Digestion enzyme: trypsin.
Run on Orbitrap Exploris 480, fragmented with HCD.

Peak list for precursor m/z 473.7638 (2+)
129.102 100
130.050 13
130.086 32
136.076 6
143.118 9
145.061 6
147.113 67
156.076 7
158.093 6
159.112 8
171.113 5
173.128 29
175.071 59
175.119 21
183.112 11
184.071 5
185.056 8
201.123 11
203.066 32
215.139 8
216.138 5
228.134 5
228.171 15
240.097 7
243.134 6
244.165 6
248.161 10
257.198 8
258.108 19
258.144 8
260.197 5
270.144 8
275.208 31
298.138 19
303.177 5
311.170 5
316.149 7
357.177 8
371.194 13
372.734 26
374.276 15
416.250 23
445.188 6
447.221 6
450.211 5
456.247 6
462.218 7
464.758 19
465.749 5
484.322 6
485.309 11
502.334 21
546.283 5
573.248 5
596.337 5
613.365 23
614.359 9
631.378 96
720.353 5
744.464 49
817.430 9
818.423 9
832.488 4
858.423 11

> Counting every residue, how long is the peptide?
8 residues in total.

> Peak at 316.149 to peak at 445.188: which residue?
Gap 129.039: glutamate (E), residue mass 129.043.

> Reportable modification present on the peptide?
None to report.

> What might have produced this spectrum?
DSIEQVKK (0.99)

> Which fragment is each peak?
147.113 y1; 275.208 y2; 374.276 y3; 502.334 y4; 631.378 y5; 744.464 y6; 372.734 y6++; 416.250 y7++; 203.066 b2; 316.149 b3; 445.188 b4; 573.248 b5; 129.102 y1-H2O; 130.086 y1-NH3; 257.198 y2-H2O; 484.322 y4-H2O; 485.309 y4-NH3; 613.365 y5-H2O; 185.056 b2-H2O; 298.138 b3-H2O; 175.071 a2; 464.758 p-H2O++; 173.128 internal SI-CO; 183.112 internal SI-H2O; 201.123 internal SI; 215.139 internal IE-CO; 228.134 internal QV; 228.171 internal VK; 240.097 internal EQ-H2O; 243.134 internal IE; 258.108 internal EQ; 357.177 internal EQV; 371.194 internal IEQ

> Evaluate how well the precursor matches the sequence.
Calc. m/z 473.7638, error -0.1 ppm.

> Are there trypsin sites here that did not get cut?
Missed after K7; count 1.

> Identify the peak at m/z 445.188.
Ion: b4. m/z: 445.188. Corresponds to the first 4 residues (DSIE), charge 1+.

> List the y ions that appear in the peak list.
y1, y2, y3, y4, y5, y6 and y7.